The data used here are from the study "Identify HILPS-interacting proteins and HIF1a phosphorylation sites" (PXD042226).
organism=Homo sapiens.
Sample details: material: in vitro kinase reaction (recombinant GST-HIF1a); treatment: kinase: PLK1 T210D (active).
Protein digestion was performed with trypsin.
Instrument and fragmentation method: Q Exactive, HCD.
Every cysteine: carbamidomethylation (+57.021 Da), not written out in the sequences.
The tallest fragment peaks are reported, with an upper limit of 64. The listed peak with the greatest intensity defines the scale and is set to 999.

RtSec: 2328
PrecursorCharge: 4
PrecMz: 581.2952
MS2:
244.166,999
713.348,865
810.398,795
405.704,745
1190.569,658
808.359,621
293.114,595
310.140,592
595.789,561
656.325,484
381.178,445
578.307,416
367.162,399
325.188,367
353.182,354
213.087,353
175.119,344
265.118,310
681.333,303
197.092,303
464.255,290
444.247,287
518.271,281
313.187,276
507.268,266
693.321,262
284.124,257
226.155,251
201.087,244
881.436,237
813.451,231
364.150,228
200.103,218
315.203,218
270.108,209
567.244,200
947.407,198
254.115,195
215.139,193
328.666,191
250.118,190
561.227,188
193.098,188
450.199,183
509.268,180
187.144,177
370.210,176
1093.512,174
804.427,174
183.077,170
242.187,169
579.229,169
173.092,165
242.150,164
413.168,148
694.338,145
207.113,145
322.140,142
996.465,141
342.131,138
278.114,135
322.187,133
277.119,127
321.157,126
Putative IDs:
1) SAYEAGIQALKPPDAPGPDEAPK: almost certain
Mods: none
Elemental formula: C103H160N26O35
Calculated mass: 2321.1539 Da
Precursor error: -1.0 ppm
Explained intensity: 53%
Bond coverage: 11 of 22
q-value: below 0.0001
Organism: Homo sapiens
Precursor neutral mass: 2321.152 Da
Order not shown by the fragments: S1-Y3, E4-K11, P18-D19, P22-K23
Fragment matches: 244.166 = y2; 713.348 = y7; 810.398 = y8; 405.704 = y8++; 1190.569 = y12; 310.140 = int. PPD; 595.789 = y12++; 656.325 = y6; 381.178 = int. PPDA; 367.162 = int. PGPD; 444.247 = y4; 313.187 = int. IQA; 284.124 = int. PDA; 226.155 = y2-H2O; 881.436 = y9; 364.150 = int. AYE; 315.203 = y3; 270.108 = int. GPD; 567.244 = int. PGPDEA; 328.666 = y6++; 561.227 = b6-H2O; 370.210 = int. AGIQ; 1093.512 = y11; 242.150 = int. AGI; 413.168 = int. PDEA; 322.140 = b3; 996.465 = y10; 342.131 = int. PDE